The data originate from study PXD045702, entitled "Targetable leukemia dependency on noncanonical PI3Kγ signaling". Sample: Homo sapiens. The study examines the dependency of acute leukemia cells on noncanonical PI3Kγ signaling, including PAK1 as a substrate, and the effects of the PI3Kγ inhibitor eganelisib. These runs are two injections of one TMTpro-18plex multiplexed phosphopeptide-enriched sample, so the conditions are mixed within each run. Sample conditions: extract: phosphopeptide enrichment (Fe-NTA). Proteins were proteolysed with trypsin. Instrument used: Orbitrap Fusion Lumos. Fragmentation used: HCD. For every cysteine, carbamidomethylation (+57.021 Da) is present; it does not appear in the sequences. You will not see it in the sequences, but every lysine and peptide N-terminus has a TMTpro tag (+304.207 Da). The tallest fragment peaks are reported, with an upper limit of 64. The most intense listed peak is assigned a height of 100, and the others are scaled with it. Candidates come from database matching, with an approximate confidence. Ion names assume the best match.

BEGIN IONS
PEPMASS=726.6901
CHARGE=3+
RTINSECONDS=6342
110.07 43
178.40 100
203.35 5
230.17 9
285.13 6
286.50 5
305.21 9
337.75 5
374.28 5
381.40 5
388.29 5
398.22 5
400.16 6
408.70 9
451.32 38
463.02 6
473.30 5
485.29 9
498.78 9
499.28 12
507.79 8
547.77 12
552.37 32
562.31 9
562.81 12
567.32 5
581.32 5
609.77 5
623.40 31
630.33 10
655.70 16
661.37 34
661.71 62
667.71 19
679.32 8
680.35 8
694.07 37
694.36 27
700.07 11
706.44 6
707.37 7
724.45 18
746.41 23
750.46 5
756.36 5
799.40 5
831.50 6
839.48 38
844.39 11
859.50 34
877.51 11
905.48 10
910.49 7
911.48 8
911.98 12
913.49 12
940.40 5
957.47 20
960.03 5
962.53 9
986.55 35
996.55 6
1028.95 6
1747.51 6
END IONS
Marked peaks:
451.32  y(1)+
552.37  y(2)+
623.40  y(3)+
724.45  y(4)+
839.48  y(5)+
986.55  y(6)+
562.31  y(7)++
706.44  y(4)-H2O+
473.30  b(2)-H3PO4+
844.39  b(5)-H3PO4+
957.47  b(6)-H3PO4+
547.77  b(7)-H3PO4++
398.22  internal FLH
400.16  internal HFD
110.07  imm(H)
305.21  cleaved tag
562.81  y(7)++ isotope
Best hit: S[Phospho]VS[Phospho]GFLHFDTATK (near certain)
Modified residues: phosphorylation on S1 and phosphorylation on S3
Precursor mass error: +1.3 ppm
Bond coverage: 7 of 12
Source protein: Nuclear pore complex protein Nup205 (NUP205, Q92621)
Location: 1165-1177
Species: Homo sapiens
Measured neutral mass: 2177.048 Da